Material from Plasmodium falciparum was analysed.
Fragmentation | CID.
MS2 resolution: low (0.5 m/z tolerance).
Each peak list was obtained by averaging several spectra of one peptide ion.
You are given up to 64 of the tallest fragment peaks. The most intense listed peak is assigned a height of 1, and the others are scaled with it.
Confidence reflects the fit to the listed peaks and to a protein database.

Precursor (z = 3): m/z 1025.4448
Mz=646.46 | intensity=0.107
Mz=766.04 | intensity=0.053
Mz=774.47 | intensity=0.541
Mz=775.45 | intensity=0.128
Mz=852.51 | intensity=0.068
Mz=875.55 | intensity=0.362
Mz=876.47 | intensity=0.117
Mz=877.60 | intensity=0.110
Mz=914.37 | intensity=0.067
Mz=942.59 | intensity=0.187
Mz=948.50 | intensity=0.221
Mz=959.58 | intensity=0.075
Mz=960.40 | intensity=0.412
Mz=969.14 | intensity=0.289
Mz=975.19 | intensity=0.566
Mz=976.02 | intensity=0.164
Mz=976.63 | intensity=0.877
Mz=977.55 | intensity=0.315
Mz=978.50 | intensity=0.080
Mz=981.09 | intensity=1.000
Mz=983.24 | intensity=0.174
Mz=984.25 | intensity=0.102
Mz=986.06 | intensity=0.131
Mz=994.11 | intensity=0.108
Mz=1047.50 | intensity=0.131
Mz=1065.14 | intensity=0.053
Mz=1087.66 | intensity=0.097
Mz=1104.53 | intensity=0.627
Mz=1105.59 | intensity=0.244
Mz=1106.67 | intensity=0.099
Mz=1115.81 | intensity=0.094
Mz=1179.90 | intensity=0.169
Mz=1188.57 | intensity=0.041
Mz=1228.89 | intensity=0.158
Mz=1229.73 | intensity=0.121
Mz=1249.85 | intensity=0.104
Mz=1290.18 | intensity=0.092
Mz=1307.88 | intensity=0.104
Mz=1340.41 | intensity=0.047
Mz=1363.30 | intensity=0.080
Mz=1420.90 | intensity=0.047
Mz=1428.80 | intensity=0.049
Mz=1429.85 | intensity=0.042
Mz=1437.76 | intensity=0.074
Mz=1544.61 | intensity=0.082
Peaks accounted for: y6 at 646.46, y8 +GA at 774.47, y9 +T at 875.55, y10 +T at 976.63, y11 +A at 1047.50, y12 +G at 1104.53, y16^2 at 766.04, y30^2 at 1437.76, b16 at 1544.61, b20^2 at 986.06, b28^2 at 1307.88, y10-NH3 at 959.58, y12-NH3 at 1087.66, y23-H2O^2 at 1065.14, y24-H2O^2 at 1115.81, y30-H2O^2 at 1428.80, b25^2 or y26-H2O^2 at 1179.90, y8 13C at 775.45, y9 13C at 876.47, y10 13C at 977.55, y12 13C at 1105.59
Proposed peptide: EAS[+79.9663]TTEGATKGASTTAGS[+79.9663]TTGATTGANAVQSK (0.10); or EASTTEGATKGAS[+79.9663]TTAGS[+79.9663]TTGATTGANAVQSK (0.05); or EASTTEGATKGAST[+79.9663]TAGS[+79.9663]TTGATTGANAVQSK (0.05); or EASTTEGATKGASTT[+79.9663]AGS[+79.9663]TTGATTGANAVQSK (0.05)
The fragments leave the site open.